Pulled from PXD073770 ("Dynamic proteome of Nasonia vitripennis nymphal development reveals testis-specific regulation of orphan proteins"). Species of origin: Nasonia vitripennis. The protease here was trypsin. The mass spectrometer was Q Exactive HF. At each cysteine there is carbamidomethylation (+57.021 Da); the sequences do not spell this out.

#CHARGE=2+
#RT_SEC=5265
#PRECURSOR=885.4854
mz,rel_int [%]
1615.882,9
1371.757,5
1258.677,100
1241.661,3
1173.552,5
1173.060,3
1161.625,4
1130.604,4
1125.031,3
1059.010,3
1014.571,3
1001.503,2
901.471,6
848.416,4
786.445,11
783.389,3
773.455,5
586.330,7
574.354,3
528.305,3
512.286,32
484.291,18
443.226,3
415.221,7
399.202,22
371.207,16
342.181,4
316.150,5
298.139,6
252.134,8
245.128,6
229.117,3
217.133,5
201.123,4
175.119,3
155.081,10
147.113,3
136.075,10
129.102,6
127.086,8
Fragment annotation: y1 +R = 175.12, y5 = 586.33, y7 +SL = 786.45, y8 +D = 901.47, y10 +FI = 1161.63, y11 +P = 1258.68, y12 +I = 1371.76, y14 +PF = 1615.88, b2 +GP = 155.08, b3 +P = 252.13, b4 +F = 399.20, b5 +I = 512.29, y11-NH3 = 1241.66, a2 = 127.09, a4 = 371.21, a5 = 484.29, SL internal = 201.12, PF-CO internal = 217.13, ID internal = 229.12, PF internal = 245.13, IDS-H2O internal = 298.14, IDS internal = 316.15, PPF internal = 342.18
Candidate peptides: {"GPPFIPFIDSLPSLNR": "very strong, 99%"}
Modifications: none; Molecular formula: C84H128N20O22; Precursor mass error: +2.8 ppm; Matched intensity: 81%; Backbone bonds with an ion: 9 of 15; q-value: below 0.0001; Measured neutral mass: 1768.956 Da; Residues whose order the peaks leave open: G1-P2, F7-I8, S10-L11, P12-N15